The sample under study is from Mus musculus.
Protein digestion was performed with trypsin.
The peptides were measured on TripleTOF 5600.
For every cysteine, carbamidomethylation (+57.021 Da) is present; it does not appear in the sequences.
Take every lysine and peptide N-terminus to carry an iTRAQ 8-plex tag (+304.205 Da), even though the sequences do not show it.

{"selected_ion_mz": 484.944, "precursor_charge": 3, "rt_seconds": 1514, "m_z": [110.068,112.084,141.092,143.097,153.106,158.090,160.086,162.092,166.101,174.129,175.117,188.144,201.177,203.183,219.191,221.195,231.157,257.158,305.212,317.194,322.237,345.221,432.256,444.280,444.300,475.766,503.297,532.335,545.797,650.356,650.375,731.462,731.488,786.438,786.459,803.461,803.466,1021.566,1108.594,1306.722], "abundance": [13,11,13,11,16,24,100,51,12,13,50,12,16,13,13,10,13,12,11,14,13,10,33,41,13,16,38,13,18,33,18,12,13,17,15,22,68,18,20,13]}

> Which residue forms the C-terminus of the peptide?
Residue: arginine (R).

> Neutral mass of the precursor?
That works out to 1451.810 Da: (m/z − 1.00728) × 3.

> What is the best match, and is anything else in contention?
RLNDFASAVR [99%]

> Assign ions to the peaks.
y1 +R (175.12); y3 +AV (345.22); y4 +S (432.26); y5 +A (503.30); y6 +F (650.36); b1++ +R (231.16); b4 +LND (803.47); b5++ +F (475.77); b6 +A (1021.57); b7 +S (1108.59); y1-NH3 (158.09); y2-NH3 (257.16); b4-NH3 (786.44); b7-H2O++ (545.80); cleaved tag (305.21)

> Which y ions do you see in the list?
y1, y3, y4, y5 and y6.

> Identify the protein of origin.
Cytochrome c oxidase subunit 5A, mitochondrial (Cox5a, P12787), residues 94 to 103.

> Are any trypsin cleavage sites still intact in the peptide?
1 (after R1).